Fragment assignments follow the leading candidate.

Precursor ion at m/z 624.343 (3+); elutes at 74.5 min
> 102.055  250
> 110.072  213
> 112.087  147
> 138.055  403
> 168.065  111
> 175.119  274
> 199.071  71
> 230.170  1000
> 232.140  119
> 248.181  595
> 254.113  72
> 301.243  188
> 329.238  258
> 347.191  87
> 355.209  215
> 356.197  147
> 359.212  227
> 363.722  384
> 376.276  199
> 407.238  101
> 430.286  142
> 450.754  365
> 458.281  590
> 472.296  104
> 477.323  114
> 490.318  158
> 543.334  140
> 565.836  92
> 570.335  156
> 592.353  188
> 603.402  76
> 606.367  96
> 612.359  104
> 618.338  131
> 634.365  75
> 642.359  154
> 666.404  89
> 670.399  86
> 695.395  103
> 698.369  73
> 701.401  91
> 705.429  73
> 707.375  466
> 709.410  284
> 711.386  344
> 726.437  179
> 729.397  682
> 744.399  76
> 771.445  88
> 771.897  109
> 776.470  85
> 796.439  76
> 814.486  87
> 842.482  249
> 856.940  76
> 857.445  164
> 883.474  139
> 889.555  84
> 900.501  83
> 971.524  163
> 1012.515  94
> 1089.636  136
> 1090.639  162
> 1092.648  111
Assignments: y1 +R (175.119) | y2 +G (232.140) | y7 (726.437) | y7^2 (363.722) | y8^2 +S (407.238) | y9 +S (900.501) | y9^2 (450.754) | y14^2 (707.375) | y15^2 +E (771.897) | b1 +(tmt)-V (329.238) | b2 +E (458.281) | b4 +PS (642.359) | b5 +S (729.397) | b6 +L (842.482) | b7 +E (971.524) | y6-NH3 (612.359) | y7-NH3 (709.410) | y7-NH3^2 (355.209) | y8-NH3 (796.439) | y9-NH3 (883.474) | y10-NH3 (1012.515) | y14-H2O^2 (698.369) | b5-H2O (711.386) | a1 (301.243) | a2 (430.286) | a5 (701.401) | a6 (814.486) | parent-H2O^3 (618.338) | immonium E (102.055) | immonium R-NH3 (112.087) | intact tag (230.170)
Sequence: (tmt)-VEPSSLESSPGLGR(me)GR - good
Modifications: a TMT 6/10/11-plex tag on the N-terminus and methylation on R14
Bonds covered: 10 of 15
Species: Mus musculus
Precursor neutral mass: 1870.007 Da
Order not fixed by the main ion series: P3-S4, P10-R14

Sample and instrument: Biological source: Mus musculus. Sample details: material: primary lung fibroblasts; tmt channels: control, hypoosmotic, hyperosmotic, low temperature, high temperature (duplicates) mixed in one run. Proteolytic enzyme: trypsin. Fragmentation by HCD; spectra measured on Q Exactive.